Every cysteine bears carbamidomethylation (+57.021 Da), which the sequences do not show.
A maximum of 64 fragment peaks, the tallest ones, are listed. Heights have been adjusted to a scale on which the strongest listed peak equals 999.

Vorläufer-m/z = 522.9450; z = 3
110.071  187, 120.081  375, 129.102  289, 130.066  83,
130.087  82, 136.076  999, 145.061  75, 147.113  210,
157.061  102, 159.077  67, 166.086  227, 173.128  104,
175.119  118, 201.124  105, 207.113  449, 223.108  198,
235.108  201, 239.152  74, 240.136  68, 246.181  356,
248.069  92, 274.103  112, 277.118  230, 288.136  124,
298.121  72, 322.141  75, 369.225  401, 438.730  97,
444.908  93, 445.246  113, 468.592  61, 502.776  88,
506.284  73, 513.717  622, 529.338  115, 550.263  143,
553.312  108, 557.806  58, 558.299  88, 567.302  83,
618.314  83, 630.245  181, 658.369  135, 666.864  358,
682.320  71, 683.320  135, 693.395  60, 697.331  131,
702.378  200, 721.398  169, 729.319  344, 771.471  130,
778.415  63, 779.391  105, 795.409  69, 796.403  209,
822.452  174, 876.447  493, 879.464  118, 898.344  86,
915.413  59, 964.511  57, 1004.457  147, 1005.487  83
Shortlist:
1) YASLQKPSWHPPR (confidence 99%)
Modifications: none; Elemental formula: C73H107N21O18; Error: +1.8 ppm; Share of listed intensity explained: 38%; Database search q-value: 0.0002; From protein: Translocator protein (Tspo, P50637); Cleavage: one end was not made by the enzyme; Residues whose order the peaks leave open: L4-Q5, S8-W9
Ion assignments: {"H immonium": 110.07, "Y immonium": 136.08, "y_1": 175.12, "a_2": 207.11, "b_2": 235.11, "b_3": 322.14, "y_3": 369.23, "y_7 2+": 438.73, "y_11 3+": 444.91, "y_11 3+ iso1": 445.25, "y_12 3+": 468.59, "y_8 2+": 502.78, "y_4": 506.28, "y_9-H2O 2+": 557.81, "y_11 2+": 666.86, "y_12 2+": 702.38, "y_6": 779.39, "y_7": 876.45}

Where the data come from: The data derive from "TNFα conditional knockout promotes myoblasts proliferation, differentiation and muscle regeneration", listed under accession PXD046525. Origin (species): Mus musculus. The sample: material: primary myoblasts; genotype: floxed control (Tnf flox); time: 2 days differentiation; extract: cytoplasmic protein fraction. Proteolytic enzyme: trypsin. The instrument was Orbitrap Exploris 480, and the fragmentation method was HCD.